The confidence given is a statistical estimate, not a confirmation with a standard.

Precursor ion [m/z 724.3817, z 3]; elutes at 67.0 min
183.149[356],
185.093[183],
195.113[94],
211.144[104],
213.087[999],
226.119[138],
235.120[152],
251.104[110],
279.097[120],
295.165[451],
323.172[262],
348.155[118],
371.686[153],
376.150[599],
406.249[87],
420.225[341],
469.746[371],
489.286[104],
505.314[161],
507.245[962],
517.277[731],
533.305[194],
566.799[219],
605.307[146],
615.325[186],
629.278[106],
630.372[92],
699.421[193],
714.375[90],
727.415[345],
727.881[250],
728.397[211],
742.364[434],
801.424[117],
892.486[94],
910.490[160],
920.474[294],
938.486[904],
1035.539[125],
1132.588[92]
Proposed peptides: {"HPEGAHLPVPPPPQPIPDYI": "99%"}
Precursor mass error: +1.0 ppm
Share of listed intensity explained: 85%
Cleavages seen: 10 of 19
Neutral mass: 2170.123 Da
Peak assignments: 183.149 -> LP-CO internal, 185.093 -> PD-CO internal, 195.113 -> PP internal, 211.144 -> LP internal, 213.087 -> PD internal, 226.119 -> PQ internal, 235.120 -> b2+, 251.104 -> DY-CO internal, 279.097 -> DY internal, 295.165 -> y2+, 323.172 -> PPQ internal, 371.686 -> b7++, 376.150 -> PDY internal, 420.225 -> PPPQ internal, 469.746 -> b9++, 507.245 -> y4+, 517.277 -> PPPPQ internal, 533.305 -> PPQPI internal, 566.799 -> b11++, 605.307 -> PEGAHL internal, 615.325 -> b12++, 629.278 -> b6+, 727.881 -> b14++, 742.364 -> b7+, 910.490 -> a9+, 920.474 -> b9-H2O+, 938.486 -> b9+, 1035.539 -> b10+, 1132.588 -> b11+

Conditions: The sample material stems from Hermetia illucens. Recorded for this sample: material: whole larvae; time: fifth-instar larvae, 24 h after challenge; treatment: untreated control; extract: 8 M urea lysate, ultrafiltration filtrate (peptides). Enzyme field: none; sample not digested. The spectra come from Q Exactive HF-X, and fragmentation was by HCD.